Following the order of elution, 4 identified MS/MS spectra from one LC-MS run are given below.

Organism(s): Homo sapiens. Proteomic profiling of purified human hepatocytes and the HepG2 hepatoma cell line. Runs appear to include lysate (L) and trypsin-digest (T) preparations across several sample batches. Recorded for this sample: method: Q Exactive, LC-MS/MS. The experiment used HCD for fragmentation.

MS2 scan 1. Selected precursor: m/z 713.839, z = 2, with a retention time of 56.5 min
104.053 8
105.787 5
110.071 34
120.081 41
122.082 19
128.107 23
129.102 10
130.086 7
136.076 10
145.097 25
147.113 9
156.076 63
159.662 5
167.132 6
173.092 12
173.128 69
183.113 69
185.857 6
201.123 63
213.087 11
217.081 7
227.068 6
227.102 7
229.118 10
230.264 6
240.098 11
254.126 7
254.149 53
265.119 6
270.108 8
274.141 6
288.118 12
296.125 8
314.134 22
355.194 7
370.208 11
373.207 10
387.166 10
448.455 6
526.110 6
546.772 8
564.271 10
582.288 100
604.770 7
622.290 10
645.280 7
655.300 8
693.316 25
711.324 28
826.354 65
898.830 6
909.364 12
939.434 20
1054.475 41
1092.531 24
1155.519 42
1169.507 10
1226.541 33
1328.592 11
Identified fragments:
110.071: imm(H)
145.097: internal TA-CO
156.076: y1
173.092: internal TA
173.128: a2
183.113: b2-H2O
201.123: b2
213.087: internal PD
217.081: internal TD
227.102: internal EP
229.118: internal DL
254.149: b3-H2O
270.108: internal ATD-H2O
274.141: internal TAT
288.118: internal ATD
296.125: internal PDT-H2O
314.134: internal PDT
355.194: b4-H2O
370.208: y3
373.207: b4
564.271: y5-H2O
582.288: y5
604.770: y11-H2O^2
655.300: y12-H2O^2
693.316: y6-H2O
711.324: y6
826.354: y7
939.434: y8
1054.475: y9
1155.519: y10
1226.541: y11
Top hit: VTATDLDEPDTLH
Conf.: 99%
Modifications: none; Molecular formula: C60H95N15O25; From protein: Desmocollin-1 (DSC1, Q08554)

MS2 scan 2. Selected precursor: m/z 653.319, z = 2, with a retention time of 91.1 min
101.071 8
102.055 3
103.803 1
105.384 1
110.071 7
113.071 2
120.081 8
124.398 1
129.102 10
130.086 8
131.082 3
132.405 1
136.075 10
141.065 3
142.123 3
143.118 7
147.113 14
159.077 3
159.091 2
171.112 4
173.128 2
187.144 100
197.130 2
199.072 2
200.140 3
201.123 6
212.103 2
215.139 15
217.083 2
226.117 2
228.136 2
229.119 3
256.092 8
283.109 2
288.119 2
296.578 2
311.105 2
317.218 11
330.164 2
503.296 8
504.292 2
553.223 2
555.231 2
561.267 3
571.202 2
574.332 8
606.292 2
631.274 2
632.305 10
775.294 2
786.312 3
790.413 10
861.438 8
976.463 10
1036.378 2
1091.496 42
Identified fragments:
129.102: y1-H2O
130.086: y1-NH3
143.118: internal GI-CO
147.113: y1
159.091: imm(W)
171.112: internal GI
187.144: a2
197.130: b2-H2O
199.072: internal TD-H2O
201.123: internal LD-CO
215.139: b2
217.083: internal TD
229.119: internal LD
288.119: internal DAT
317.218: y3
330.164: b3
503.296: y4
574.332: y5
790.413: y7
861.438: y8
976.463: y9
1091.496: y10
Top hit: TLDDATDAWGIK
Conf.: 99%
Modifications: none; Molecular formula: C57H88N14O21; From protein: Stomatin (STOM, P27105)

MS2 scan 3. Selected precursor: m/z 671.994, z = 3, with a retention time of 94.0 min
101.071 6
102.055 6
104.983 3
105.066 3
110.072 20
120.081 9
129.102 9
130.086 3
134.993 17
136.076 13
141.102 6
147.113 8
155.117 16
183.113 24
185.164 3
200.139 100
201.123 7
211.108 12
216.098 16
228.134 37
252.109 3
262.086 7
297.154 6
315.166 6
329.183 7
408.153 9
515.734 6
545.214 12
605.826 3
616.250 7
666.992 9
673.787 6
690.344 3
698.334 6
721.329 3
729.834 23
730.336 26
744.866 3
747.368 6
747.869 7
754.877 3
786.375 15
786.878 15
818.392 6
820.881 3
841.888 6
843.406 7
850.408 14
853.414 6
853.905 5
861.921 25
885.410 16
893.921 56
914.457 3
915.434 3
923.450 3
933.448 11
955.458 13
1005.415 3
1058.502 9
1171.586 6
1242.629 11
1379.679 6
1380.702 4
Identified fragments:
101.071: imm(Q)
102.055: imm(E)
110.072: imm(H)
183.113: internal LS-H2O
200.139: a2
201.123: internal LS
211.108: b2-NH3
216.098: internal SQ
228.134: b2
252.109: internal HN
262.086: internal NM(ox)
297.154: b3-H2O
315.166: b3
329.183: internal LSQ
408.153: y3
545.214: y4
616.250: y5
729.834: y12^2
730.336: y12^2 iso1
786.375: y13^2
786.878: y13^2 iso1
841.888: y14-NH3^2
850.408: y14^2
861.921: y15-CH4SO^2
885.410: y15-NH3^2
893.921: y15^2
1380.702: b12-H2O
Top hit: NLSQILSDREEIAHNM(ox)Q
Conf.: 90%
Modifications: oxidation on M16; Molecular formula: C82H136N26O31S; From protein: Stomatin (STOM, P27105)

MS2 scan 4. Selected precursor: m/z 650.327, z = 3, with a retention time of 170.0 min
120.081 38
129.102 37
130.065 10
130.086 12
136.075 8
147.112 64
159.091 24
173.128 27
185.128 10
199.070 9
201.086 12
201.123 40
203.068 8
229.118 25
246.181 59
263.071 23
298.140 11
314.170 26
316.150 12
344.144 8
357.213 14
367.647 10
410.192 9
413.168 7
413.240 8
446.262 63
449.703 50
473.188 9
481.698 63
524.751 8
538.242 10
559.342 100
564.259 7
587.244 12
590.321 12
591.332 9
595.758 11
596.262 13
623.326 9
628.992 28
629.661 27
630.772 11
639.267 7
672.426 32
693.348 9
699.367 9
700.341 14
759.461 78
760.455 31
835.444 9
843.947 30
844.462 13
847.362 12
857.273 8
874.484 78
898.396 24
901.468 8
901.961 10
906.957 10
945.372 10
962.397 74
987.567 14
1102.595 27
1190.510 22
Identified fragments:
129.102: y1-H2O
130.086: y1-NH3
147.112: y1
173.128: internal SI-CO
185.128: internal IA
199.070: b2-CH4SO
201.086: internal AE
201.123: internal SI
203.068: internal DS
229.118: internal LD
246.181: y2
263.071: b2
298.140: internal LDS-H2O
314.170: internal IAE
316.150: internal LDS
344.144: internal DLD
357.213: y3-H2O
367.647: b6^2
413.240: internal IAEV
446.262: y4
473.188: b8-NH3^2
481.698: b8^2
538.242: b9^2
559.342: y5
587.244: b10-NH3^2
595.758: b10^2
596.262: b10^2 iso1
628.992: p-CH4SO^3
639.267: b11^2
672.426: y6
759.461: y7
835.444: y15-NH3^2
843.947: y15^2
847.362: b7
874.484: y8
898.396: b8-CH4SO
901.468: y16^2
945.372: b8-NH3
962.397: b8
987.567: y9
1102.595: y10
1190.510: b10
Top hit: M(ox)DNSRNLDLDSIIAEVK
Conf.: 99%
Modifications: oxidation on M1; Molecular formula: C80H137N23O31S; From protein: Keratin, type II cytoskeletal 2 epidermal (KRT2, P35908)